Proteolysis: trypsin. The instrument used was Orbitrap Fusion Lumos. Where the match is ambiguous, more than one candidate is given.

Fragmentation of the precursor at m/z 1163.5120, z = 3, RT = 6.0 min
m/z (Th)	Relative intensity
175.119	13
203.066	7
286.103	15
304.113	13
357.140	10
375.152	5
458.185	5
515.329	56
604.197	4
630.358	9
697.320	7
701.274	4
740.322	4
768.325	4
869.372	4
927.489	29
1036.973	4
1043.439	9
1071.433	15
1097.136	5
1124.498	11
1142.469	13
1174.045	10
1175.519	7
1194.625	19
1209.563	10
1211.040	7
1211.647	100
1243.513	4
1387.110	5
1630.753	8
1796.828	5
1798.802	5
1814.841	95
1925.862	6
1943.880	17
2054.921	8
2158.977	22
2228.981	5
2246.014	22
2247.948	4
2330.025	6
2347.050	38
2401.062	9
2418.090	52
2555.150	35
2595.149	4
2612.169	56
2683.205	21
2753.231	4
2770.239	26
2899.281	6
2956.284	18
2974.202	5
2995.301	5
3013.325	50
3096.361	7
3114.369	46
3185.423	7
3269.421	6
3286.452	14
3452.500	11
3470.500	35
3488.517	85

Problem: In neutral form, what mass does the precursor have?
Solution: Neutral mass: 3487.514 Da; formula: (m/z − 1.00728) × 3.

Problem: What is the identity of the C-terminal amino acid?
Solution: That is arginine (R).

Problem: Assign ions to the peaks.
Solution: y1 at 175.119; y4 at 515.329; y5 at 630.358; y8 at 927.489; y10 at 1211.647; y14 at 1630.753; y16 at 1814.841; y17 at 1943.880; y19 at 2158.977; y20 at 2246.014; y21 at 2347.050; y22 at 2418.090; y23 at 2555.150; y24 at 2612.169; y25 at 2683.205; y26 at 2770.239; y27 at 2899.281; y28 at 2956.284; y29 at 3013.325; y30 at 3114.369; y31 at 3185.423; y32 at 3286.452; b2 at 203.066; b3 at 304.113; b4 at 375.152; b12 at 1071.433; b13 at 1142.469; b14 at 1243.513; b30 at 2974.202; y10-NH3 at 1194.625; y16-H2O at 1796.828; y17-H2O at 1925.862; y18-NH3 at 2054.921; y20-NH3 at 2228.981; y21-NH3 at 2330.025; y22-NH3 at 2401.062; y24-NH3 at 2595.149; y26-NH3 at 2753.231; y29-H2O at 2995.301; y30-H2O at 3096.361; y32-NH3 at 3269.421; b3-H2O at 286.103; b4-H2O at 357.140; b5-H2O at 458.185; b8-H2O at 701.274; a12 at 1043.439; prec at 3488.517

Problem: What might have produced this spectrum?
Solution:
1) SDTATGGESAGHATSSQEPSGC(cam)SDQRPAEDLNIR, near certain, 99%

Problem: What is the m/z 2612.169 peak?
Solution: m/z 2612.169 is assigned as y24, that is, the last 24 residues (GHATSSQEPSGCSDQRPAEDLNIR), charge 1+.

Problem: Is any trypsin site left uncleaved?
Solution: No missed cleavages.

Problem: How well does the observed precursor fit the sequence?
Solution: The calculated value is m/z 1163.5120, and the resulting error is 0.0 ppm.